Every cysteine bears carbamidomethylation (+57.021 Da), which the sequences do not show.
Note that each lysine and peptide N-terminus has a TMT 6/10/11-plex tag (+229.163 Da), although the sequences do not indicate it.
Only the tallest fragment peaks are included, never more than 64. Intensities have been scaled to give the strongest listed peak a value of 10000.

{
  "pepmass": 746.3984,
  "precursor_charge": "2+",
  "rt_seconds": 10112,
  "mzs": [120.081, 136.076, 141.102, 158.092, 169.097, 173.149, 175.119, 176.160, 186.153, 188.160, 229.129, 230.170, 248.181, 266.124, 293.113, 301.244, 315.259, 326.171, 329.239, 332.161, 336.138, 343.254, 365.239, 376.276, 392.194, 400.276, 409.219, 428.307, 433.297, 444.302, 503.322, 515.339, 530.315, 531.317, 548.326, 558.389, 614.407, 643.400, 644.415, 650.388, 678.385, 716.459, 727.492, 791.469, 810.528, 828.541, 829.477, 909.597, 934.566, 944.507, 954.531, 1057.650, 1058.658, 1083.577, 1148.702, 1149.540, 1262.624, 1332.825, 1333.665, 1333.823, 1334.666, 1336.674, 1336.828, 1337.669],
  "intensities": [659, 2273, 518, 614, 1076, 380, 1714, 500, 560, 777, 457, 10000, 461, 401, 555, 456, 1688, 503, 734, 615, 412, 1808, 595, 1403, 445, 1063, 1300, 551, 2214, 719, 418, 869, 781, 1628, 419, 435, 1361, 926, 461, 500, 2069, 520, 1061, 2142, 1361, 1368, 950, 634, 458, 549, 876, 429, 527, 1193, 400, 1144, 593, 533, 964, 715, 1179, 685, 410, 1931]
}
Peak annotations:
| m/z | ion |
|---|---|
| 120.081 | F immonium |
| 136.076 | Y immonium |
| 158.092 | y1-NH3 |
| 175.119 | y1 |
| 229.129 | y2-NH3 |
| 230.170 | intact tag |
| 315.259 | a1 |
| 336.138 | int. GMF |
| 343.254 | b1 |
| 392.194 | y3-NH3 |
| 400.276 | b2 |
| 409.219 | y3 |
| 503.322 | a3 |
| 531.317 | b3 |
| 650.388 | a4 |
| 678.385 | b4 |
| 791.469 | b5 |
| 954.531 | b6 |
| 1083.577 | b7 |
| 1149.540 | y9 |
Candidates:
1) LGMFLYEYAR - 0.99
Modifications: only the fixed ones
Calculated monoisotopic mass: 1490.7795 Da
Precursor mass error: +1.9 ppm
Intensity explained: 49%
Backbone bonds with an ion: 8 of 9
Order not shown by the fragments: Y8-A9

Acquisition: In terms of species, the sample is from Homo sapiens. Conditions of this sample: material: lung tissue; clinical group: never-smoker lung adenocarcinoma without EGFR or ALK alteration; extract: tryptic peptides, high-pH reversed-phase fraction, global proteome; fraction: 3. Cleavage enzyme: trypsin. Acquired on Q Exactive with HCD.